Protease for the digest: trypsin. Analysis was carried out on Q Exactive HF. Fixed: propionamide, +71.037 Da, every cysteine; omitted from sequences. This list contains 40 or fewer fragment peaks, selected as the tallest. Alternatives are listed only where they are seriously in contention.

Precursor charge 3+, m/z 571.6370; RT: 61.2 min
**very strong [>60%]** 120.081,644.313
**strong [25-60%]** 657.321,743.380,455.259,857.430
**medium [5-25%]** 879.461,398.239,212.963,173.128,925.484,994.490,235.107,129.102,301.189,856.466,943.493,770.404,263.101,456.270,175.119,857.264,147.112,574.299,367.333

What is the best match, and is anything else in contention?
GRPFADVLSLSDGPPGK, secure, 99%

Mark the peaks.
{"147.112": "y1", "301.189": "y3", "398.239": "y4", "455.259": "y5", "657.321": "y7", "770.404": "y8", "857.430": "y9", "644.313": "b6", "743.380": "b7", "856.466": "b8", "943.493": "b9", "129.102": "y1-H2O", "925.484": "b9-H2O", "120.081": "immonium F"}

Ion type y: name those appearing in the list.
y1, y3, y4, y5, y7, y8 and y9.

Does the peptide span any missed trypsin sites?
There are none.

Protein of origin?
Cellular repressor of E1A stimulateds 1 (CREG1, F1MX50), residues 83 to 99.